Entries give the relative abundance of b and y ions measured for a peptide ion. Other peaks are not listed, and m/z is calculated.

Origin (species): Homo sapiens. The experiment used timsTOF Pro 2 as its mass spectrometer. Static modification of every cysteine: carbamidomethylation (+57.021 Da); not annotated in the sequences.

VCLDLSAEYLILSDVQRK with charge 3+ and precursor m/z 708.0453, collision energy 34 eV
260.106:0.684[b2] 373.190:0.692[b3] 431.272:0.256[y3]
479.788:0.805[y8++] 488.217:1.000[b4] 530.341:0.631[y4]
601.301:0.571[b5] 617.861:0.782[y10++] 645.368:0.646[y5]
732.400:0.752[y6] 759.371:0.519[b7] 761.417:0.812[y13++]
817.959:0.774[y14++] 845.484:0.609[y7] 875.473:0.624[y15++]
888.413:0.421[b8] 932.015:0.887[y16++] 958.568:0.707[y8]
1012.030:0.436[y17++] 1051.476:0.226[b9] 1071.652:0.579[y9]
1164.561:0.353[b10] 1234.715:0.286[y10] 1434.795:0.384[y12]

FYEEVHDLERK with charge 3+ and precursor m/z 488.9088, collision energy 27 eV
273.174:0.015[y4++] 303.214:0.044[y2] 311.139:0.065[b2]
330.687:0.012[y5++] 399.217:0.241[y6++] 403.179:0.030[b6++]
432.257:0.054[y3] 440.182:0.022[b3] 448.751:0.234[y7++]
460.693:0.026[b7++] 513.272:0.184[y8++] 545.341:0.118[y4]
569.224:0.046[b4] 577.794:0.662[y9++] 659.325:1.000[y10++]
660.367:0.318[y5] 668.293:0.015[b5] 797.426:0.365[y6]
805.352:0.027[b6] 896.495:0.087[y7] 920.378:0.011[b7]
1025.537:0.143[y8] 1033.463:0.012[b8] 1154.580:0.018[y9]
1162.505:0.014[b9]

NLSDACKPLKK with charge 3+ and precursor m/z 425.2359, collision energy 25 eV
275.208:0.477[y2] 387.239:0.635[y6++] 422.757:1.000[y7++]
430.193:0.429[b4] 480.271:0.141[y8++] 485.345:0.782[y4]
523.787:0.900[y9++] 580.329:0.647[y10++] 613.440:0.153[y5]
773.470:0.535[y6] 959.534:0.306[y8] 1046.566:0.482[y9]

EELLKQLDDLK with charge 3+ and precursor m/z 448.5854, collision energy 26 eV
259.092:0.654[b2] 260.197:0.525[y2] 430.248:1.000[y7++]
486.790:0.265[y8++] 490.251:0.376[y4] 543.332:0.667[y9++]
599.322:0.580[b10++] 613.356:0.586[b5] 731.393:0.407[y6]
741.414:0.395[b6] 854.498:0.617[b7] 1084.552:0.136[b9]

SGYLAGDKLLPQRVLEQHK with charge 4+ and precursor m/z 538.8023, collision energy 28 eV
308.124:0.683[b3] 412.230:0.458[y3] 421.208:0.264[b4]
519.296:0.485[y8++] 567.823:1.000[y9++] 624.365:0.634[y10++]
654.357:0.260[y5] 664.294:0.383[b7] 680.907:0.498[y11++]
744.954:0.458[y12++] 753.425:0.344[y6] 792.389:0.097[b8]
802.468:0.449[y13++] 830.978:0.418[y14++] 866.497:0.599[y15++]
870.986:0.454[b16++] 905.473:0.282[b9] 909.526:0.110[y7]
923.039:0.476[y16++]

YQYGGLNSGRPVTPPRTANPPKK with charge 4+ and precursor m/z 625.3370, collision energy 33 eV
292.129:0.896[b2] 469.313:0.863[y4] 553.327:0.902[y10++]
653.385:0.686[y12++] 701.912:1.000[y13++] 808.473:0.595[y15++]
909.011:0.569[y17++] 1015.514:0.686[b19++] 1022.574:0.850[y20++]
1096.517:0.327[b10] 1104.106:0.804[y21++] 1292.638:0.575[b12]